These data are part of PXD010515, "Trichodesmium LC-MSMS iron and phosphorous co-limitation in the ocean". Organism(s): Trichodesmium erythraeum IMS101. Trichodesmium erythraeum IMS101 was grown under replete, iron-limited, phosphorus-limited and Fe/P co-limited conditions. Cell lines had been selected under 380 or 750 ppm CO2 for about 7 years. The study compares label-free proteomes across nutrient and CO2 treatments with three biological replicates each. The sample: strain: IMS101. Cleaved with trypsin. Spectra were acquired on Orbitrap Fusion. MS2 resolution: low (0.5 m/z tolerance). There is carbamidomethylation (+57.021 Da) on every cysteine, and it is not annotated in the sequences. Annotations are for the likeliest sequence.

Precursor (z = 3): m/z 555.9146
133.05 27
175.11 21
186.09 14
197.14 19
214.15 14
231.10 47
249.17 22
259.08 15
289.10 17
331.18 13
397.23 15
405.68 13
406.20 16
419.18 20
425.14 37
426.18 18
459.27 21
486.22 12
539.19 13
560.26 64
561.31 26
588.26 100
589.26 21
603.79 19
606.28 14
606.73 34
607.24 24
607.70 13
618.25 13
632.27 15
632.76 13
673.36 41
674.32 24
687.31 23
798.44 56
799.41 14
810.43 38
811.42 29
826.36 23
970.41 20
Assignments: 175.11 y1 | 249.17 a2 | 259.08 b2-H2O | 331.18 y3 | 406.20 y7++ | 419.18 b3-H2O | 459.27 y4 | 486.22 y8++ | 560.26 y5 | 561.31 y5 iso1 | 606.28 y10-H2O++ | 673.36 y6 | 810.43 y7 | 970.41 y8
Possible peptides:
- EFCQMCHLTQGVR - confident
Calculated monoisotopic mass: 1664.7222 Da; Precursor mass error: -0.1 ppm; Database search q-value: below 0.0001; Protein's organism: Trichodesmium erythraeum; Observed mass: 1664.722 Da